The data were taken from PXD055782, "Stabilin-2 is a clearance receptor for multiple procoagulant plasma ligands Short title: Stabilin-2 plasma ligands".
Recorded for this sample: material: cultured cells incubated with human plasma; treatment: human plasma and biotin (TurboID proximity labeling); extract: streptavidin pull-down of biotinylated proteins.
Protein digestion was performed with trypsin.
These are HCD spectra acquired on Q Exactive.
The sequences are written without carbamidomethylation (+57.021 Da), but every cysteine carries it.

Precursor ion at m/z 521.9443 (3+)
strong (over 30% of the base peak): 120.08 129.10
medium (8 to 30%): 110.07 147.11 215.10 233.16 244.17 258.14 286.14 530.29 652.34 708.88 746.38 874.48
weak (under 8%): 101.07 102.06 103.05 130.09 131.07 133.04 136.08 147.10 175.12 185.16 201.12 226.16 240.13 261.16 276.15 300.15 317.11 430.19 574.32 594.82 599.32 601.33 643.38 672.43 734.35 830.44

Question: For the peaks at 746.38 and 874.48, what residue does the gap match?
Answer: The match is lysine (K): gap 128.10, residue mass 128.09.

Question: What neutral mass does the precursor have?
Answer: Taking the proton mass 1.00728 off the m/z and then multiplying by 3 gives 1562.811 Da.

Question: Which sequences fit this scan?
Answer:
1. FLDSNIKFSHVEK	0.99

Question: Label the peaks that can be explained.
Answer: 147.11 [y1] | 276.15 [y2] | 599.32 [y5] | 746.38 [y6] | 874.48 [y7] | 594.82 [y10²⁺] | 652.34 [y11²⁺] | 708.88 [y12²⁺] | 261.16 [b2] | 129.10 [y1-H2O] | 130.09 [y1-NH3] | 258.14 [y2-H2O] | 233.16 [a2] | 317.11 [DSN internal] | 430.19 [LDSN internal] | 102.06 [immonium E] | 110.07 [immonium H] | 120.08 [immonium F]

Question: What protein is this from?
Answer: Apolipoprotein B-100 (APOB, P04114), residues 1430 to 1442.

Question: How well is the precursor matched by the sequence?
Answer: The deviation from the calculated m/z of 521.9437 is +1.1 ppm.